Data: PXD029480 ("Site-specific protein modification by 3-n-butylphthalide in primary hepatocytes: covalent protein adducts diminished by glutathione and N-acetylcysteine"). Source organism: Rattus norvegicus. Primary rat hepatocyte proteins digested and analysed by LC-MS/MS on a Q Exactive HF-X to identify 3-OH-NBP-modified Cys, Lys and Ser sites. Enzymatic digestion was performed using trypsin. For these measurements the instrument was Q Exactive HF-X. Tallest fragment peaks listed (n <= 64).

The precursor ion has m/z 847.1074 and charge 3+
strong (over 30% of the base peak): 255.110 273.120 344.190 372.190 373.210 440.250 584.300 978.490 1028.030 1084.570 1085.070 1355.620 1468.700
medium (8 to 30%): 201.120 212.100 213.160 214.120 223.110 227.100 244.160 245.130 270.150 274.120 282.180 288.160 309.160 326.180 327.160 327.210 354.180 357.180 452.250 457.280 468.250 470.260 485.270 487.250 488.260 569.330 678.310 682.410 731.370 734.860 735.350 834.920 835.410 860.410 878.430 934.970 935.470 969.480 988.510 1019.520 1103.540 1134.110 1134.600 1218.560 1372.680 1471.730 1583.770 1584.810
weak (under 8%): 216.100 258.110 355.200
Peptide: GTNVIVSLSSILHDDKEFPNPEK
Probability correct: 0.99
Precursor error: +1.5 ppm; Explained intensity: 78%; Protein match: Cytochrome P450 2C11 (Cyp2c11, P08683); Protein positions: 384-406
Annotated peaks: 273.120 (b3), 372.190 (b4), 373.210 (y3), 1028.030 (y18++), 1085.070 (y19++ M+1), 344.190 (a4), 978.490 (b18++), 584.300 (y5), 255.110 (b3-H2O), 1084.570 (y19++), 1355.620 (y11), 1468.700 (y12), 1218.560 (y10), 731.370 (y6), 878.430 (y15++), 485.270 (b5), 214.120 (internal NV), 935.470 (y16++ M+1), 678.310 (y11++), 988.510 (y8), 1019.520 (y18-NH3++), 1103.540 (y9), 227.100 (internal PE), 934.970 (y16++), 357.180 (y6-H2O++), 213.160 (internal VI), 734.860 (y12++), 468.250 (b5-NH3), 834.920 (y14++), 487.250 (y4), 354.180 (b4-H2O), 245.130 (internal FP), 860.410 (y7), 1134.110 (y20++), 969.480 (y17-H2O++), 355.200 (y3-H2O)